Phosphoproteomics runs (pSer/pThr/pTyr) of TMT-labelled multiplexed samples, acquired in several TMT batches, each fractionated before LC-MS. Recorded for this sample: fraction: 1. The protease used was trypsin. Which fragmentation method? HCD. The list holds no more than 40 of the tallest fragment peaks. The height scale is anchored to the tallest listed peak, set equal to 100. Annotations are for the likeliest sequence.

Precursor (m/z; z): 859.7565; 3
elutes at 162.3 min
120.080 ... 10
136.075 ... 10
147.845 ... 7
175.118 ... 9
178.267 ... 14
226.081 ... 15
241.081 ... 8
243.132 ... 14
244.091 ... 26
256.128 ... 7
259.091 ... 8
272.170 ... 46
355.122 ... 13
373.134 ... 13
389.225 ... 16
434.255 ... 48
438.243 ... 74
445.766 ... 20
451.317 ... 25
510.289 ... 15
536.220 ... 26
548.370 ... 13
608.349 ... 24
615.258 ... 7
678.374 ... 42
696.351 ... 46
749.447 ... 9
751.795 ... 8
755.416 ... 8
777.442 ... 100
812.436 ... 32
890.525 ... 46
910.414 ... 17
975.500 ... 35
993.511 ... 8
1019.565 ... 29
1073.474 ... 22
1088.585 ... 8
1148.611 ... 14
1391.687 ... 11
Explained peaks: immonium F at 120.080 | immonium Y at 136.075 | y1 at 175.118 | internal-EN-H2O at 226.081 | internal-EE-H2O at 241.081 | internal-LE at 243.132 | internal-EN at 244.091 | internal-EE at 259.091 | y2 at 272.170 | internal-EEN-H2O at 355.122 | internal-EEN at 373.134 | b1 at 434.255 | y4-H3PO4 at 438.243 | y4 at 536.220 | y6-H3PO4 at 608.349 | b3 at 678.374 | a4 at 749.447 | y7-H3PO4 at 755.416 | b4 at 777.442 | y8-H3PO4 at 812.436 | b5 at 890.525 | y8 at 910.414 | y9-H3PO4 at 975.500 | b6 at 1019.565 | y9 at 1073.474 | y10-H3PO4 at 1088.585 | b7 at 1148.611 | b9 at 1391.687
Best candidate: [TMTpro]-EPFVLEENEIYGFGLPS[Phospho]PR [98%]
Molecular formula: C110[13C]7H175N24[15N]2O37P
Theoretical neutral mass: 2576.2525 Da
Intensity explained: 79%
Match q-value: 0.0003
Neutral mass: 2576.248 Da